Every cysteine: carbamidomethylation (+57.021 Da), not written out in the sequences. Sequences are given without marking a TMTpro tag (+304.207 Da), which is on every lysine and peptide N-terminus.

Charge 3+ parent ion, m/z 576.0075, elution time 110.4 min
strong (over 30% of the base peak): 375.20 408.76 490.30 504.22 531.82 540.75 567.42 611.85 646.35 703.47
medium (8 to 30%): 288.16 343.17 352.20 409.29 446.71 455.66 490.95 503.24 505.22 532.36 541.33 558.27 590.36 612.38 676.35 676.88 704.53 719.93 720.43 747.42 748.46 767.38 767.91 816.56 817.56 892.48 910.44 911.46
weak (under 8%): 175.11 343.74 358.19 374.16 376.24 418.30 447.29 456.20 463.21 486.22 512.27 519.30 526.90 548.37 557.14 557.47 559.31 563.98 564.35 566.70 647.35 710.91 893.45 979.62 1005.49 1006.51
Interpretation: LATILYTAAESLR
P(correct): 99%
Modified residues: only the fixed ones
Elemental formula: C72[13C]7H133N17[15N]2O23
Calculated monoisotopic mass: 1724.9997 Da
Precursor error: +0.5 ppm
Explained intensity: 79%
Backbone bonds with an ion: 10 of 12
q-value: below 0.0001
Protein: Methionine--tRNA ligase (metG, A0ABY3WHZ4)
Residues: 464-476
Protein's organism: Streptomyces formicae
Neutral mass: 1725.001 Da
Stretches of unproven order: A2-T3
Peak annotations: 175.11 -> y1, 288.16 -> y2, 352.20 -> b4^2+, 358.19 -> y3-17, 374.16 -> y7^2+, 375.20 -> y3, 376.24 -> y3 M+1, 408.76 -> b5^2+, 418.30 -> b1, 446.71 -> y8-18^2+, 455.66 -> y8^2+, 486.22 -> y4-18, 490.30 -> b6^2+, 503.24 -> y9-18^2+, 504.22 -> y4, 505.22 -> y4 M+1, 512.27 -> y9^2+, 531.82 -> b7-18^2+, 540.75 -> b7^2+, 558.27 -> y5-17, 559.31 -> y5-17 M+1, 567.42 -> b8-18^2+, 590.36 -> b3, 611.85 -> b9^2+, 646.35 -> y6, 647.35 -> y6 M+1, 676.35 -> b10^2+, 703.47 -> b4, 704.53 -> b4 M+1, 710.91 -> b11-18^2+, 719.93 -> b11^2+, 747.42 -> y7, 748.46 -> y7 M+1, 816.56 -> b5, 817.56 -> b5 M+1, 892.48 -> y8-18, 910.44 -> y8, 911.46 -> y8 M+1, 979.62 -> b6, 1005.49 -> y9-18

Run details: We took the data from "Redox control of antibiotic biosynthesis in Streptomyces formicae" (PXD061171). Species sampled: Streptomyces formicae. Sample conditions: material: whole-cell biomass; medium: SFM agar; time: 5 days growth. Proteins were subjected to digestion with trypsin. Measured on Orbitrap Eclipse (CID). Expect fragment mass errors of up to 0.5 m/z.